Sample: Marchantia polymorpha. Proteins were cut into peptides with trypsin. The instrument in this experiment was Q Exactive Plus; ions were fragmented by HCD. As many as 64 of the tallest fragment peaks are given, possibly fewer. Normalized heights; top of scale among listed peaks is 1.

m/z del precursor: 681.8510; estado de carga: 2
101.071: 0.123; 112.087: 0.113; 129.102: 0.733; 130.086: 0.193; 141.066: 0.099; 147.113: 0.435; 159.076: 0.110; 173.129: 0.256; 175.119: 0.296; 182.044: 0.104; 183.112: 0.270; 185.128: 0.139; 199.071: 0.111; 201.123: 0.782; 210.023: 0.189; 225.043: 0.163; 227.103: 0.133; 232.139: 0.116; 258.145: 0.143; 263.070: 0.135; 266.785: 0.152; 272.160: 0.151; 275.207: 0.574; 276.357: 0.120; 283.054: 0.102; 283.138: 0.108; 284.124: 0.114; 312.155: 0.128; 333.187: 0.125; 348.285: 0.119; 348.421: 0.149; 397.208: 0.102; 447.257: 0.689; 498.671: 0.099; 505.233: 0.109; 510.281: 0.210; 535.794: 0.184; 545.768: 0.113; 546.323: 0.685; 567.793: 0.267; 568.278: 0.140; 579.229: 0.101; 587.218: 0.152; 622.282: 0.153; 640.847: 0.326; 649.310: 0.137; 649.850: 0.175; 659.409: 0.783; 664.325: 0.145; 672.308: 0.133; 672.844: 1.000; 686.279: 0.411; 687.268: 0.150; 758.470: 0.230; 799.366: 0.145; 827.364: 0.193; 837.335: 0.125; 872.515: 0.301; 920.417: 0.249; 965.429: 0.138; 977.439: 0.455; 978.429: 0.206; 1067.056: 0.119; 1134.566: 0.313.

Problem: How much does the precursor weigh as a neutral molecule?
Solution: 1361.687 Da, found by subtracting 1.00728 from the m/z and multiplying the difference by 2.

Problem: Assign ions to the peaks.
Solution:
| m/z | ion |
|---|---|
| 147.113 | y1 +K |
| 275.207 | y2 +K |
| 447.257 | y4 +GD |
| 546.323 | y5 +V |
| 659.409 | y6 +I |
| 758.470 | y7 +V |
| 872.515 | y8 +N |
| 510.281 | y9++ +M[+15.9949] |
| 567.793 | y10++ +D |
| 129.102 | y1-H2O |
| 130.086 | y1-NH3 |
| 535.794 | y10-CH4SO++ |
| 587.218 | b5-H2O |
| 686.279 | b6-H2O |
| 687.268 | b6-NH3 |
| 799.366 | b7-H2O |
| 201.123 | a2 |
| 649.850 | precursor-CH4SO++ |
| 672.844 | precursor-H2O++ |
| 263.070 | DM[+15.9949] internal |

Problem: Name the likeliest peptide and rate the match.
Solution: EVDM[+15.9949]NVIVGDKK (99%)

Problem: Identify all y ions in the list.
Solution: y1, y2, y4, y5, y6, y7, y8, y9 and y10.

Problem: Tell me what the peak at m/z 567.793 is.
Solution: For m/z 567.793, the assignment is y10++: the last 10 residues (DMNVIVGDKK), charge 2+.

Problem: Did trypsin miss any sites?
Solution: 1 (after K11).